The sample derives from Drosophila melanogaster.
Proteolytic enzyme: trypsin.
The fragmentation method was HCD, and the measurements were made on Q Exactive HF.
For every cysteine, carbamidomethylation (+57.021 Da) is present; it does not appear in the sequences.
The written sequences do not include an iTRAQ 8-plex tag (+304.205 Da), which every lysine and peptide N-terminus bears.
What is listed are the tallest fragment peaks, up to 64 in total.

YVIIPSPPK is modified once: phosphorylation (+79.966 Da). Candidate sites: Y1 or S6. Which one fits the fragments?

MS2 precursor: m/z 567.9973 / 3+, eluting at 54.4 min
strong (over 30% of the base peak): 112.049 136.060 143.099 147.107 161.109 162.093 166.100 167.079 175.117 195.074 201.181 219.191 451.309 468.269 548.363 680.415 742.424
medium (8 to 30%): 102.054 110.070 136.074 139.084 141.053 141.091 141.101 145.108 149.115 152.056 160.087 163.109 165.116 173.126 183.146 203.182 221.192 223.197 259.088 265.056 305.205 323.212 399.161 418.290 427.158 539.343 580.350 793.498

S6 accounts for b1+ at 468.269, b3+ at 680.415 and b4+ at 793.498, which Y1 cannot do. Site: S6. Peptide: YVIIPS(ph)PPK.

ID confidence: very strong
Peak labels:
ion	m/z
Imm-Y	136.074
cleaved tag	305.205
y3++	323.212
y1+	451.309
b1+	468.269
a2+	539.343
y2+	548.363
b3+	680.415
b4+	793.498